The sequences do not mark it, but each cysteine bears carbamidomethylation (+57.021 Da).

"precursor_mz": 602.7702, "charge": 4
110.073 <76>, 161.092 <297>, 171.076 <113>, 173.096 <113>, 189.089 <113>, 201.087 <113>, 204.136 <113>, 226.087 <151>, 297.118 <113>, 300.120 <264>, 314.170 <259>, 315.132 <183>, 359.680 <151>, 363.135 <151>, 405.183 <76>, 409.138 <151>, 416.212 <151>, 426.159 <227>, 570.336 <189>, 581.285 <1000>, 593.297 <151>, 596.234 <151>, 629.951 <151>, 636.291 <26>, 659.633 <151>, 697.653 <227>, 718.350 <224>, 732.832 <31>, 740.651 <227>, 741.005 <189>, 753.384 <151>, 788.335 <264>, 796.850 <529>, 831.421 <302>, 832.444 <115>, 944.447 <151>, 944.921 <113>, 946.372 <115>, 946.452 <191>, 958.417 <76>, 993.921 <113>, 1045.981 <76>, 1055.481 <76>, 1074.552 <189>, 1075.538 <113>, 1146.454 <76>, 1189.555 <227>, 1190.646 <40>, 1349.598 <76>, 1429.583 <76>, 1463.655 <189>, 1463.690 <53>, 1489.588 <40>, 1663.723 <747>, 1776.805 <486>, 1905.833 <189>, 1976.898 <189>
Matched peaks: y4 at 581.29 | y5 at 718.35 | y5²⁺ at 359.68 | y6 at 831.42 | y6²⁺ at 416.21 | y7 at 946.45 | y8 at 1074.55 | y9 at 1189.56 | y10 at 1349.60 | y11 at 1463.66 | y12²⁺ at 796.85 | y13 at 1663.72 | y14 at 1776.81 | y15 at 1905.83 | y16 at 1976.90 | y16³⁺ at 659.63 | y17²⁺ at 1045.98 | y17³⁺ at 697.65 | y18³⁺ at 740.65 | b2 at 189.09 | y12-NH3²⁺ at 788.34 | y15-NH3²⁺ at 944.92 | b2-H2O at 171.08 | b3-H2O at 300.12 | a2 at 161.09 | int. AE at 201.09 | int. ENA-H2O at 297.12 | int. AEL at 314.17 | int. ENA at 315.13 | Imm-H at 110.07
Match: STENAELAENCDKDLHGWYR (confidence 99%)
Modifications: only the fixed ones; Elemental formula: C101H150N30O37S; Monoisotopic mass: 2407.0499 Da; Backbone bonds with an ion: 15 of 19; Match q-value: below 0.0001

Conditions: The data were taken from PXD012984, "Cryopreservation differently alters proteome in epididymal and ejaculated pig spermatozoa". Sample from Sus scrofa domesticus. Sample details: material: spermatozoa. The peptides result from digestion with trypsin. Instrument of acquisition: TripleTOF 5600.